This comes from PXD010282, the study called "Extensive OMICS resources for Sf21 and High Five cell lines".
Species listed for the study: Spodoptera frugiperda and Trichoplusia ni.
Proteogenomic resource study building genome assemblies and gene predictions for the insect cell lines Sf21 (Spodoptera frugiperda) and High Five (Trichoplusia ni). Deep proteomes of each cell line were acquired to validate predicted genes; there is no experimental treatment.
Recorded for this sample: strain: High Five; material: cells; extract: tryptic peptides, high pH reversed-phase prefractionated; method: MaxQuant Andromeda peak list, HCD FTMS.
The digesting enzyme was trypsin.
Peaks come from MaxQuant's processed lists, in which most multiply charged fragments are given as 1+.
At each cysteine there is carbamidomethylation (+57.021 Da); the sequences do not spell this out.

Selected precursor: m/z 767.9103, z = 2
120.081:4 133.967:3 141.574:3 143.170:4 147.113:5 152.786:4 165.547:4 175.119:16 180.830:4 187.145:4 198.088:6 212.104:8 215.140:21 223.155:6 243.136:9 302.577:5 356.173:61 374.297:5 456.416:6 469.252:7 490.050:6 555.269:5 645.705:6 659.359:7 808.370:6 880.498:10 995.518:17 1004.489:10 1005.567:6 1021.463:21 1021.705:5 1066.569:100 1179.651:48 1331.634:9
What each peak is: 1066.569 (y9+) | 356.173 (b3+) | 1179.651 (y10+) | 995.518 (y8+) | 175.119 (y1+) | 880.498 (y7+) | 469.252 (b4+) | 555.269 (y4+) | 120.081 (imm(F))
Likeliest peptide: FAHIADVLLQHDR
Certainty: 99%
Chemical formula: C69H107N21O19 | Monoisotopic mass: 1533.8052 Da | Error: +0.5 ppm | Share of listed intensity explained: 61% | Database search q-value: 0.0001 | Protein: Alpha-1,4 glucan phosphorylase (LOC113497652, A0A7E5VXW0) | Protein positions: 758-770 | Organism: Trichoplusia ni | Precursor neutral mass: 1533.806 Da | Residues whose order the peaks leave open: F1-H3, V7-L9, Q10-D12